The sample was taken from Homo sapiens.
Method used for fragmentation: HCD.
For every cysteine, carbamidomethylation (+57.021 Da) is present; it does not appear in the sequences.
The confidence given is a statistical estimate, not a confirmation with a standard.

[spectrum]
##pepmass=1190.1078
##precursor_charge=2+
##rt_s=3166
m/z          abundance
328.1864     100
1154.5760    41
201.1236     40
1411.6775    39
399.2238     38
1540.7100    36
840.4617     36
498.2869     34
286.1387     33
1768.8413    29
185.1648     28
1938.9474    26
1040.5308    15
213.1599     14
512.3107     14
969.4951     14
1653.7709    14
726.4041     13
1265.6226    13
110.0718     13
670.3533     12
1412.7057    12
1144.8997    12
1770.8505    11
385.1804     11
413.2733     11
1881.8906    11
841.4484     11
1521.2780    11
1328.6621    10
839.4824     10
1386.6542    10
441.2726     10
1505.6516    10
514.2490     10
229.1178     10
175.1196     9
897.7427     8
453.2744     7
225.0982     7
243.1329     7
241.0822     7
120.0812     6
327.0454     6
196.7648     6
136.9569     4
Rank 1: LVDIGLDLEEQNAEGLTALHSAA (prob. 99%)
PTMs: none
Chemical formula: C102H167N27O38
Mass error: +1.9 ppm
Bonds covered: 14 of 22
Source protein: Ankyrin repeat and death domain-containing protein 1A (ANKDD1A, Q495B1)
Species: Homo sapiens
Measured neutral mass: 2378.201 Da
Residues the ladder does not order: L1-V2, E10-Q11, G15-L16, T17-L19, H20-A23
Peak labels: 110.0718 imm(H), 185.1648 a2, 201.1236 internal-DI-CO, 213.1599 b2, 225.0982 internal-HS, 229.1178 internal-DI, 243.1329 internal-LE, 286.1387 internal-DIG, 328.1864 b3, 385.1804 y4, 399.2238 internal-DIGL, 413.2733 a4, 441.2726 b4, 498.2869 b5, 670.3533 y7, 726.4041 b7, 839.4824 b8, 840.4617 y9, 969.4951 y10, 1040.5308 y11, 1154.5760 y12, 1265.6226 y13-NH3, 1411.6775 y14, 1540.7100 y15, 1768.8413 y17, 1881.8906 y18, 1938.9474 y19